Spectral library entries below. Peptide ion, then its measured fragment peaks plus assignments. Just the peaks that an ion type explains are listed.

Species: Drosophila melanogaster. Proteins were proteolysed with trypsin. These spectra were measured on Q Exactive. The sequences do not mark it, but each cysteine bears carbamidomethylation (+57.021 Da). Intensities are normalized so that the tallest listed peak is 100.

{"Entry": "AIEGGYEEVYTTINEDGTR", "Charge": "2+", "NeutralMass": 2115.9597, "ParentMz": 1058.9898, "peakList": [[157.133,25,"a(2)"],[175.119,6,"y(1)"],[185.129,13,"b(2)"],[243.133,2,"internal IE"],[244.093,4,"internal NE"],[259.092,2,"internal EE"],[278.114,2,"internal GGY"],[293.113,5,"internal YE"],[333.187,35,"y(3)"],[358.161,2,"internal EEV"],[407.155,7,"internal EGGY"],[422.157,2,"internal YEE"],[448.217,7,"y(4)"],[563.284,8,"a(6)"],[577.255,8,"y(5)"],[591.275,5,"b(6)"],[691.299,34,"y(6)"],[720.322,6,"b(7)"],[804.388,19,"y(7)"],[849.358,10,"b(8)"],[905.431,31,"y(8)"],[948.436,8,"b(9)"],[989.466,2,"y(9)-NH3"],[1006.477,56,"y(9)"],[1151.527,5,"y(10)-H2O"],[1169.542,100,"y(10)"],[1268.613,40,"y(11)"],[1379.652,2,"y(12)-H2O"],[1380.635,7,"y(12)-NH3"],[1397.656,37,"y(12)"],[1508.702,6,"y(13)-H2O"],[1526.697,29,"y(13)"],[1689.762,10,"y(14)"],[1746.779,9,"y(15)"],[1803.806,14,"y(16)"],[1932.847,5,"y(17)"]]}
Reliability: 99%

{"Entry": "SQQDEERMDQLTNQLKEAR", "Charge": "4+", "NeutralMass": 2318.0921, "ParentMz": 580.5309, "peakList": [[175.119,20,"y(1)"],[199.071,19,"b(2)-NH3"],[216.097,94,"b(2)"],[244.092,12,"internal QD"],[246.155,57,"y(2)"],[375.198,35,"y(3)"],[429.740,14,"y(7)(2+)"],[480.267,34,"y(8)(2+)"],[503.293,64,"y(4)"],[536.810,13,"y(9)(2+)"],[577.963,15,"y(14)(3+)"],[578.297,24,"y(14)(3+) 13C"],[592.328,16,"y(10)-NH3(2+)"],[600.841,11,"y(10)(2+)"],[616.376,58,"y(5)"],[620.979,19,"y(15)(3+)"],[659.322,45,"y(16)(3+)"],[659.654,73,"y(16)(3+) 13C"],[702.007,64,"y(17)(3+)"],[702.340,100,"y(17)(3+) 13C"],[744.438,27,"y(6)"],[841.453,21,"y(7)-NH3"],[858.477,57,"y(7)"],[942.503,18,"y(8)-NH3"],[959.525,53,"y(8)"],[988.478,11,"y(16)(2+)"]]}
Reliability: 99%

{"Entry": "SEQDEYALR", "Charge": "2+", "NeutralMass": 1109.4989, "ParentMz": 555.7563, "peakList": [[84.045,41,"imm. E-H2O"],[86.097,71,"imm. L/I"],[101.071,71,"imm. Q"],[102.055,22,"imm. E"],[112.087,15,"imm. R-NH3"],[136.076,35,"imm. Y"],[158.093,11,"y(1)-NH3"],[175.119,66,"y(1)"],[189.087,100,"a(2)"],[199.071,6,"b(2)-H2O"],[217.082,62,"b(2)"],[240.097,11,"internal EQ-H2O"],[244.093,14,"internal QD"],[258.108,9,"internal EQ"],[288.202,24,"y(2)"],[345.139,10,"b(3)"],[359.239,42,"y(3)"],[438.714,49,"y(7)-H2O(2+)"],[522.303,52,"y(4)"],[633.335,11,"y(5)-H2O"],[651.345,52,"y(5)"],[766.374,88,"y(6)"],[877.407,36,"y(7)-NH3"],[894.430,86,"y(7)"]]}
Reliability: 99%